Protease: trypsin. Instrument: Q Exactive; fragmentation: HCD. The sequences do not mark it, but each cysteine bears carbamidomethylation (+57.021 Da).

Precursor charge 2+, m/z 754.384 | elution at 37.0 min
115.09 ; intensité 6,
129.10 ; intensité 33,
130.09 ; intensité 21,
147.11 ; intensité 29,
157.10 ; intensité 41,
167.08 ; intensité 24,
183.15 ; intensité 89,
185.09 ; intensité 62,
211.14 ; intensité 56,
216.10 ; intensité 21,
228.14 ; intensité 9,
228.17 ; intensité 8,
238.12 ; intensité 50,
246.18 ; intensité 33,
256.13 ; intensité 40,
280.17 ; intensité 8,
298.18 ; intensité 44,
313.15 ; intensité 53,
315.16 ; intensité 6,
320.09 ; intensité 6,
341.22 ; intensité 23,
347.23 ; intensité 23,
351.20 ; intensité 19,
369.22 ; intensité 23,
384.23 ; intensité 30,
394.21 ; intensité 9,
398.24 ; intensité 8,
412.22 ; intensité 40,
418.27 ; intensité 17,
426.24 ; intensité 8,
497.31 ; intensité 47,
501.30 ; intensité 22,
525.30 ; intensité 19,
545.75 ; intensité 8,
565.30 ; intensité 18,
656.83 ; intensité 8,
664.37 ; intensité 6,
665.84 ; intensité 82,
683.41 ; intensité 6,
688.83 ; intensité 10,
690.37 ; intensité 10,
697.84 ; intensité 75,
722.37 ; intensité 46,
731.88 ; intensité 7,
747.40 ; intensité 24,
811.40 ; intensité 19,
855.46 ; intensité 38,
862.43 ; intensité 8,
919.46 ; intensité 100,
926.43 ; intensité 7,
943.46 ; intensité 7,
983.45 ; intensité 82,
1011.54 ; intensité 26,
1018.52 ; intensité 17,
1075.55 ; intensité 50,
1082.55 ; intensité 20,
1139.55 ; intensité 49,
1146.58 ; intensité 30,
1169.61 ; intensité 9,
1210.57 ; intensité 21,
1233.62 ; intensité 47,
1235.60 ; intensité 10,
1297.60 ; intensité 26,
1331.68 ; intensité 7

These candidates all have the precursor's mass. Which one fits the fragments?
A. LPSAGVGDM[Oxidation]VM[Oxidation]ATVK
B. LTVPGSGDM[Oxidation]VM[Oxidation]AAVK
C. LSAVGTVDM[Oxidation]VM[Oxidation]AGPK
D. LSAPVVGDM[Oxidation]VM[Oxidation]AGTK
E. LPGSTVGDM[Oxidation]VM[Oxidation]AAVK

A, LPSAGVGDM[Oxidation]VM[Oxidation]ATVK.

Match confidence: high
Fragment ions: 919.46 [y_9-64], 183.15 [a_2], 983.45 [y_9], 665.84 [y_14-64(2+)], 697.84 [y_14(2+)], 211.14 [b_2], 313.15 [int. PSAG], 1075.55 [y_11-64], 238.12 [int. PSA-18], 1139.55 [y_11], 497.31 [a_6], 1233.62 [y_13-64], 298.18 [b_3], 412.22 [int. PSAGV], 256.13 [int. PSA], 246.18 [y_2], 129.10 [y_1-18], 1146.58 [y_12-64], 147.11 [y_1], 1297.60 [y_13], 369.22 [b_4], 341.22 [a_4], 347.23 [y_3], 501.30 [y_5-64], 1210.57 [y_12], 130.09 [y_1-17], 216.10 [int. SAG], 525.30 [b_6], 351.20 [b_4-18], 811.40 [y_7], 565.30 [y_5], 418.27 [y_4], 1018.52 [y_10-64], 688.83 [y_14-18(2+)], 228.14 [int. AGV], 228.17 [y_2-18], 426.24 [b_5], 280.17 [b_3-18], 398.24 [a_5], 862.43 [y_8-64], 926.43 [y_8], 943.46 [b_10], 320.09 [int. GDM[Oxidation]], 664.37 [y_6]